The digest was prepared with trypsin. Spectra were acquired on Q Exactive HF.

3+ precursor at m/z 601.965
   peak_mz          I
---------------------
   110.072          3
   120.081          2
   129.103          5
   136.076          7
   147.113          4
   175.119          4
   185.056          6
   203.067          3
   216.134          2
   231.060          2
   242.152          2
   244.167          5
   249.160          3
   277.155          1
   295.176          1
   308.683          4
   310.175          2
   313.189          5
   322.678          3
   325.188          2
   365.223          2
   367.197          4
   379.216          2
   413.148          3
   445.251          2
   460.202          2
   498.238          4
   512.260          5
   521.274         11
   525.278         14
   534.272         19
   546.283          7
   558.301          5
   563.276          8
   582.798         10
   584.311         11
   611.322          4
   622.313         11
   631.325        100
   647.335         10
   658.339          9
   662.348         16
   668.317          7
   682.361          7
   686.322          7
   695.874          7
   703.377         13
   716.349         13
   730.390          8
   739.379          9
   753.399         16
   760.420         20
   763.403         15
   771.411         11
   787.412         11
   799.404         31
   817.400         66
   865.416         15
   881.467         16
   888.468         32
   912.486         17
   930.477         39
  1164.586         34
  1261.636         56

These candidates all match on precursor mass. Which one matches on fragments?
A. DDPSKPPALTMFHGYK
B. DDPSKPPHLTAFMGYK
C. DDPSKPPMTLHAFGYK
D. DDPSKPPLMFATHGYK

B: DDPSKPPHLTAFMGYK.

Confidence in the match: high
Ions assigned: H immonium (110.072) | F immonium (120.081) | y1-H2O (129.103) | Y immonium (136.076) | y1 (147.113) | a2 (203.067) | int(SK) (216.134) | b2 (231.060) | int(PSK-H2O) (295.176) | y2 (310.175) | int(PSK) (313.189) | y3 (367.197) | y4 (498.238) | y14^3 (525.278) | y9^2 (534.272) | y10^2 (582.798) | y11-H2O^2 (622.313) | y11^2 (631.325) | y6 (716.349) | y14^2 (787.412) | y7 (817.400) | y8 (930.477) | y10 (1164.586) | y11 (1261.636)